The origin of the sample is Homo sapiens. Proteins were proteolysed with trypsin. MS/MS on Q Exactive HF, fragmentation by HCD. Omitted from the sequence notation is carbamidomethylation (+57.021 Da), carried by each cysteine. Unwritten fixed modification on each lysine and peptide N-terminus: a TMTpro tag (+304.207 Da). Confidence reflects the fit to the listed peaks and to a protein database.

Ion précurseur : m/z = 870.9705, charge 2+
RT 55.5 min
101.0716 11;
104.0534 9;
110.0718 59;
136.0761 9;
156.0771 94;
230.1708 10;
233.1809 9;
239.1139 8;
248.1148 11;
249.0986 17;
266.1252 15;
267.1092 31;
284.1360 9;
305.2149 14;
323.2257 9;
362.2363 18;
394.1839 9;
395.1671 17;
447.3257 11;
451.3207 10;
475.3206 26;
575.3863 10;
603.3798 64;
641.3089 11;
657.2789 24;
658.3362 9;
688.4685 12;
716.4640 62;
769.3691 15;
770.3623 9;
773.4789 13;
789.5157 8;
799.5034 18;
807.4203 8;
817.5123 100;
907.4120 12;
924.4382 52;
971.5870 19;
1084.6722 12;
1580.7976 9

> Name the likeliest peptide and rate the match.
1. GLQLTPGIGGMQQH - 99%

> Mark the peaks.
[(156.0771, "y1"), (284.1360, "y2"), (657.2789, "y6"), (770.3623, "y7"), (924.4382, "y9"), (362.2363, "b1"), (475.3206, "b2"), (603.3798, "b3"), (716.4640, "b4"), (817.5123, "b5"), (971.5870, "b7"), (1084.6722, "b8"), (266.1252, "y2-H2O"), (267.1092, "y2-NH3"), (394.1839, "y3-H2O"), (395.1671, "y3-NH3"), (907.4120, "y9-NH3"), (799.5034, "b5-H2O"), (447.3257, "a2"), (575.3863, "a3"), (688.4685, "a4"), (789.5157, "a5"), (101.0716, "Imm-Q"), (104.0534, "Imm-M"), (110.0718, "Imm-H"), (305.2149, "tag ion")]

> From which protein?
Nucleoprotein TPR (TPR, P12270), residues 2112 to 2125.

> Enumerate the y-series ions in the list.
y1, y2, y6, y7 and y9.

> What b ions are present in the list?
b1, b2, b3, b4, b5, b7 and b8.

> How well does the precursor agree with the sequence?
The computed m/z is 870.9729; the error is therefore -2.8 ppm.